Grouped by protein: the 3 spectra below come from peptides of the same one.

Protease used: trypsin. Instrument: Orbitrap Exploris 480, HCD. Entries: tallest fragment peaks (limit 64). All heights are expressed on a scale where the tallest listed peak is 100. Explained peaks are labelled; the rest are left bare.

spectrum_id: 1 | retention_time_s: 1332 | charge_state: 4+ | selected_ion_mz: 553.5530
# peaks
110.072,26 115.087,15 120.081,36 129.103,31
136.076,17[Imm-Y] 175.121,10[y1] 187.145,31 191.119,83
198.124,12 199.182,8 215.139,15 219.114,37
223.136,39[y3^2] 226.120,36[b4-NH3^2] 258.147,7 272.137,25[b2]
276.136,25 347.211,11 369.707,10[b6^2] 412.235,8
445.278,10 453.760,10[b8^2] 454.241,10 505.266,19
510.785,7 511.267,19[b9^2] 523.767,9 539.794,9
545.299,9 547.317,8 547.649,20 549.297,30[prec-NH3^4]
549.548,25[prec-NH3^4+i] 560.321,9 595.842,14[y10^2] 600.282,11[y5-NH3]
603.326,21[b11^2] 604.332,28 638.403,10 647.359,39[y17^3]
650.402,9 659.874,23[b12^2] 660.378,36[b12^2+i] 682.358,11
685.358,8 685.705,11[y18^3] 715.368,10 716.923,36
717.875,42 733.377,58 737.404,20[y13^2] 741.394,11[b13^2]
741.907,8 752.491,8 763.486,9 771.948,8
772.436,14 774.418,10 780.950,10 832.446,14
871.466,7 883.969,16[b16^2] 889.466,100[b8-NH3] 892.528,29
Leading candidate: RDPVNRPADLAIYIGDNRR [very high, 99%]

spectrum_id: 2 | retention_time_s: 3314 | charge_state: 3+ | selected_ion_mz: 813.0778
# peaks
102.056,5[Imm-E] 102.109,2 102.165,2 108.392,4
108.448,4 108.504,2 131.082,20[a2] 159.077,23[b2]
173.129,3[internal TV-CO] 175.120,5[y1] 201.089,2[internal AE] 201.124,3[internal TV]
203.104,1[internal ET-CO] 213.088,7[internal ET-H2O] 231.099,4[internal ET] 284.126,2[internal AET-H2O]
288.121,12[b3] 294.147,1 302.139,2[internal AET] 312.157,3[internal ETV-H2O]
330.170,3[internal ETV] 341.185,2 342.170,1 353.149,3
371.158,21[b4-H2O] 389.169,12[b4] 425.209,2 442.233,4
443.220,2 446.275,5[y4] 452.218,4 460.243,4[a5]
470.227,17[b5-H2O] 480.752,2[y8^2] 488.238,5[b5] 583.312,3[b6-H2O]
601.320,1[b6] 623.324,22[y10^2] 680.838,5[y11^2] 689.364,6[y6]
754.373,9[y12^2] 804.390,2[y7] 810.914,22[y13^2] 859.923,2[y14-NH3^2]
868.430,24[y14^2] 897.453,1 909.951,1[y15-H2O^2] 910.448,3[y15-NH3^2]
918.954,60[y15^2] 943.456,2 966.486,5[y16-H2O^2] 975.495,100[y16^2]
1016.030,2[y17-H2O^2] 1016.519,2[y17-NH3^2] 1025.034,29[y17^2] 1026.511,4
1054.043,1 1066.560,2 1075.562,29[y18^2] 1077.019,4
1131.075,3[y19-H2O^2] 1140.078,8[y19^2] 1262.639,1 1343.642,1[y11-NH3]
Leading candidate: SAETVLTDLFDWVRDNEASLR [very high, 99%]

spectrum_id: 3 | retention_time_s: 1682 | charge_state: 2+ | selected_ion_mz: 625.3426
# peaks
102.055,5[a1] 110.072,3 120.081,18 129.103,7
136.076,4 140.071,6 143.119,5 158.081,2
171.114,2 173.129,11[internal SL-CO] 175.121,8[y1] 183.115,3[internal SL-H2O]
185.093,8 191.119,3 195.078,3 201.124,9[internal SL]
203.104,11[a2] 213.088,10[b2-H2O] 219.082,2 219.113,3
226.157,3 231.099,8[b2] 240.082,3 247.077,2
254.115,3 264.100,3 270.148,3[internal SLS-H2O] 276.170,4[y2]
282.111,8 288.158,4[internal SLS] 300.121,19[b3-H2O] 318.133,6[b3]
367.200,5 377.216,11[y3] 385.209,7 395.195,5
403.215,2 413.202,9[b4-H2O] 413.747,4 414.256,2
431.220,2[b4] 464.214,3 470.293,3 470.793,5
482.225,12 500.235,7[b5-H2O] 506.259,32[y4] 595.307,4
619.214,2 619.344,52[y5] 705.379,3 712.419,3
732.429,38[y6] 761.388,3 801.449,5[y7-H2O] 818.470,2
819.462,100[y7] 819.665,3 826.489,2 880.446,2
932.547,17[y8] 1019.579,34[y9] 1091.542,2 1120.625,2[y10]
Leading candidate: ETSLSLLETTR [very high, 99%]

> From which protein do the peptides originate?
3-beta hydroxysteroid dehydrogenase (C3Y92_03595, A0A4P6HIW9, Solidesulfovibrio carbinolicus).

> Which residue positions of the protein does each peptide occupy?
ETSLSLLETTR (276-286), RDPVNRPADLAIYIGDNRR (300-318), SAETVLTDLFDWVRDNEASLR (330-350).

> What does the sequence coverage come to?
covered=51; length=355 residues; coverage=14%